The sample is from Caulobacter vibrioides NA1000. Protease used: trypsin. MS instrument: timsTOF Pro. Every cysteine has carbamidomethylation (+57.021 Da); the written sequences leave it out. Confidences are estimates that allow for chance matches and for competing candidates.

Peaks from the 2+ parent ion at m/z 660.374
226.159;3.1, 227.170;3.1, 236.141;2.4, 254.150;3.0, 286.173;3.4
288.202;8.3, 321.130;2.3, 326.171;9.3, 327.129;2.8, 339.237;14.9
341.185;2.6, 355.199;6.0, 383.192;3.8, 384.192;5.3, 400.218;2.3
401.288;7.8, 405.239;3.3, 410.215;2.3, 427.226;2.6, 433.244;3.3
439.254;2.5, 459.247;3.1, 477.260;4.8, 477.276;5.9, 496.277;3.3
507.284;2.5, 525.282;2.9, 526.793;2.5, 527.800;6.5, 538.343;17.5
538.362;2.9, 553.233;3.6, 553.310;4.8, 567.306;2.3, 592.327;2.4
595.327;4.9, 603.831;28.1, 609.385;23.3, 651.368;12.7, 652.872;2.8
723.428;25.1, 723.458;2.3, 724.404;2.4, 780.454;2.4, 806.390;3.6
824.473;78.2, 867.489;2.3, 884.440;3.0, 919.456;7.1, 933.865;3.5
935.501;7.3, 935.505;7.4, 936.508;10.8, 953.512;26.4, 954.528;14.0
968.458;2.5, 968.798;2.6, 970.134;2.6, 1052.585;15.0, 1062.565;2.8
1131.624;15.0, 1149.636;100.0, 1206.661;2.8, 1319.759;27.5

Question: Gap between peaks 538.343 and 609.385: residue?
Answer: The difference is 71.042, which corresponds to alanine (A), residue mass 71.037.

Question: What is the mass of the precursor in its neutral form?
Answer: The expression (m/z − 1.00728) × 2 evaluates to 1318.733 Da.

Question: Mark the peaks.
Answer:
* 1149.64 = y10
* 824.47 = y7
* 603.83 = y11^2+
* 953.51 = y8
* 723.43 = y6
* 609.39 = y5
* 538.34 = y4
* 1052.59 = y9
* 1131.62 = y10-H2O
* 651.37 = parent-H2O^2+
* 326.17 = int PVE
* 288.20 = y2
* 401.29 = y3
* 935.51 = y8-H2O
* 919.46 = b9
* 595.33 = y11-NH3^2+
* 477.26 = y8^2+
* 383.19 = int GPVE
* 496.28 = b5
* 254.15 = int GPV
* 1206.66 = y11
* 526.79 = y9^2+

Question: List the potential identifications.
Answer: LGPVETNAHLLR (prob. 0.99)

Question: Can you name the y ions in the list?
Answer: y2, y3, y4, y5, y6, y7, y8, y9, y10 and y11.

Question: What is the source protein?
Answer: Glyceraldehyde 3-phosphate dehydrogenase (CCNA_03358, A0A0H3CEP3), residues 37 to 48.